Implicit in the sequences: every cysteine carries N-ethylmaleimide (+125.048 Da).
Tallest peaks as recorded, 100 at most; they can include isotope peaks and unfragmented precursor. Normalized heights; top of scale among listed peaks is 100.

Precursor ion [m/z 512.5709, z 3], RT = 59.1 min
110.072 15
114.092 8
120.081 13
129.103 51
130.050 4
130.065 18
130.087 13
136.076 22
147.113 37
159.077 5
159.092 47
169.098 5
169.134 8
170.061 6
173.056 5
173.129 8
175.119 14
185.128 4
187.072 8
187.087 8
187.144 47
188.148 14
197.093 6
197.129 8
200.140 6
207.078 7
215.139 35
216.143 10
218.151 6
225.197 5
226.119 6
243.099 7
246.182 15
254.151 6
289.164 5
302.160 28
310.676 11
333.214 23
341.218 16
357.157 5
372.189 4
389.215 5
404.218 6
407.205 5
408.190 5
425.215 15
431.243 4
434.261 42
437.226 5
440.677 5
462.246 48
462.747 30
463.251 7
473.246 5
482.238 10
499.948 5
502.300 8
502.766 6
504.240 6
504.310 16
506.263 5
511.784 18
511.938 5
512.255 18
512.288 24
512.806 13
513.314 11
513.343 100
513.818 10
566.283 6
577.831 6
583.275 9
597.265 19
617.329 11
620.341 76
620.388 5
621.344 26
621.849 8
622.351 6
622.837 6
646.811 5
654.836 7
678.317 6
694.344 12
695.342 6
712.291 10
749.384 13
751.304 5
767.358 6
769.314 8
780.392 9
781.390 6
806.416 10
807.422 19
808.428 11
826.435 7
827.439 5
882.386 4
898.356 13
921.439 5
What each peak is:
y1: 147.11
y2: 246.18
y3: 333.21
y4: 434.26
y5: 620.34
y5(2+): 310.68
y6: 749.38
y8: 921.44
y12(2+): 646.81
b3: 372.19
y1-18: 129.10
y1-17: 130.09
y5-17(2+): 302.16
b4-18: 425.22
b5-18: 482.24
b6-18: 597.27
b7-18: 712.29
b8-18: 769.31
b9-18: 898.36
immonium W: 159.09
y5 M+1: 621.34
y5 M+2: 622.35
Best match: ENKAGDDGEWTSVK (0.99)
Mods: none
Molecular formula: C64H98N18O26
Precursor error: +0.6 ppm
Explained intensity: 35%
Observed mass: 1534.691 Da
Order not shown by the fragments: E1-N2, A4-D6, D7-G8

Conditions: Sample organism: Drosophila melanogaster. Sample details: strain: S2R+; material: cells; genotype: control knockdown (lacZ dsRNA). Protease used: trypsin. Which instrument and fragmentation? Q Exactive Plus and HCD.